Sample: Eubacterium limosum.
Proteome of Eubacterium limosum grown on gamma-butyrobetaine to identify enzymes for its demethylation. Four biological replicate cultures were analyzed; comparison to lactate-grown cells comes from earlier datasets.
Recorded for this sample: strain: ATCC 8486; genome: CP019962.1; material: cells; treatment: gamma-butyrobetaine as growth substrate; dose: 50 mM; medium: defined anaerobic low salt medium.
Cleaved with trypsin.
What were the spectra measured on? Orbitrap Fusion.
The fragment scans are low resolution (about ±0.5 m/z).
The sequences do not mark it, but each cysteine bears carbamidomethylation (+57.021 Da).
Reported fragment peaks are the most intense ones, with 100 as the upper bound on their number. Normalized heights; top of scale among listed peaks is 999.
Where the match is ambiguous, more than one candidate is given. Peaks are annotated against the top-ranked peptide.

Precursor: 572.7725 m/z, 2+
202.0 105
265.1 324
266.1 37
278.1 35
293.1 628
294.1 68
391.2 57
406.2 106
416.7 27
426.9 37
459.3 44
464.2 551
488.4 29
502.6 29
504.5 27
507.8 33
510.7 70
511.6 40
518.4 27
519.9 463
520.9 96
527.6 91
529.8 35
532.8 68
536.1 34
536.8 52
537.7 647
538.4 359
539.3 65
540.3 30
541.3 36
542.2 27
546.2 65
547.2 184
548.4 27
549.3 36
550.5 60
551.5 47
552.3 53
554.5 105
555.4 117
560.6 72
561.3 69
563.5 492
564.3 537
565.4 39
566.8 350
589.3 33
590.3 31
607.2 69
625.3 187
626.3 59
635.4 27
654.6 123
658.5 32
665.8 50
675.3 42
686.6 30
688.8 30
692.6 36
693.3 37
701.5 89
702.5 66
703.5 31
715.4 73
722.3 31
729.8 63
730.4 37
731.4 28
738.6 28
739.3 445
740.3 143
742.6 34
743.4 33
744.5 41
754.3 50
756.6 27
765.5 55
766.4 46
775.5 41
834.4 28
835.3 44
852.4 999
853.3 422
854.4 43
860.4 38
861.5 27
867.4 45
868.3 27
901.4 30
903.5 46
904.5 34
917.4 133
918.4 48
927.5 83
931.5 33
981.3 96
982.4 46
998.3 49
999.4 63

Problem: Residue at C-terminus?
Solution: Lysine, symbol K.

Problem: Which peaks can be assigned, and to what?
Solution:
a2 265.1
y2 278.1
b2 293.1
b3 406.2
y4 538.4
y4 isotope 539.3
precursor-H2O 2+ 563.5
b5-H2O 589.3
y5 625.3
y5 isotope 626.3
y6-NH3 722.3
y6 739.3
y6 isotope 740.3
y7-H2O 834.4
y7-NH3 835.3
y7 852.4
y7 isotope 853.3
b7 867.4
b7 isotope 868.3
b8-NH3 or y8 981.3
b8 998.3

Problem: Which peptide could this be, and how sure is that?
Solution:
  YEINSPYMK: good
  YEINSPFM(ox)K: speculative
Another sequence also explains some of the peaks.

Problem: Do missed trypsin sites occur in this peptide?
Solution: No, none.

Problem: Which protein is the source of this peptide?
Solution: Vitamin B12-dependent ribonucleotide reductase (B2M23_17070, A0AAC9QWY7), residues 525 to 533 (not unique: other genes encoding it, 1).